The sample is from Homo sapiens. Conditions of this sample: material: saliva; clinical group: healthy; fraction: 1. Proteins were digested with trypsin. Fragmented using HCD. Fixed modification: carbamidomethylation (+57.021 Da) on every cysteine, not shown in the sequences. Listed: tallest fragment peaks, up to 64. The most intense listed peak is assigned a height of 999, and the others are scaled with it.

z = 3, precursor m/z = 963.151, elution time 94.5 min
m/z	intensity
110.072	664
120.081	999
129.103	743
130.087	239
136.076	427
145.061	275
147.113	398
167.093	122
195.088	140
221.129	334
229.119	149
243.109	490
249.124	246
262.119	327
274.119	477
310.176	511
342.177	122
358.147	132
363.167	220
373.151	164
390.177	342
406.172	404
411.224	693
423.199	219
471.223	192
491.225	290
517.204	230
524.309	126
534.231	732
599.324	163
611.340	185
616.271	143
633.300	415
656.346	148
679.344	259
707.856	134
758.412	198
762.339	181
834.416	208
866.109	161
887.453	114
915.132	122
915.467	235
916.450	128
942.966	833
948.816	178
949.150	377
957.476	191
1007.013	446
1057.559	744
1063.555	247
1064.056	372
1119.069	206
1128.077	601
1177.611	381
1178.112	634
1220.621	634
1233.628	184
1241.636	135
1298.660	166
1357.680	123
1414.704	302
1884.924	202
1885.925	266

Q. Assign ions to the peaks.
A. 110.072 (imm. H); 120.081 (imm. F); 129.103 (y1-H2O); 130.087 (y1-NH3); 136.076 (imm. Y); 145.061 (b1); 147.113 (y1); 167.093 (internal GH-CO); 195.088 (internal GH); 229.119 (internal VE); 243.109 (internal NQ); 262.119 (internal FN); 274.119 (b2-H2O); 310.176 (y2); 342.177 (internal NQV); 358.147 (internal PEM); 390.177 (internal FNQ); 406.172 (b3); 411.224 (y3); 471.223 (internal NQVE); 517.204 (b4-NH3); 524.309 (y4); 534.231 (b4); 611.340 (y5); 616.271 (b5-NH3); 633.300 (b5); 679.344 (y11^2); 707.856 (y12^2); 758.412 (y6); 762.339 (b6); 834.416 (b14^2); 866.109 (y22^3); 887.453 (y7); 915.132 (y23^3); 915.467 (y23^3 M+1); 942.966 (y16^2); 957.476 (p-NH3^3); 1007.013 (y17^2); 1057.559 (y9); 1063.555 (y18^2); 1064.056 (y18^2 M+1); 1119.069 (y19-H2O^2); 1128.077 (y19^2); 1177.611 (y20^2); 1178.112 (y20^2 M+1); 1220.621 (y10); 1241.636 (y21^2); 1298.660 (y22^2); 1357.680 (y11); 1414.704 (y12); 1884.924 (y16); 1885.925 (y16 M+1)

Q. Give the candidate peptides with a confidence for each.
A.
* (+43.01)-TFNQVEIKPEMIGHYLGEFSITYK	confident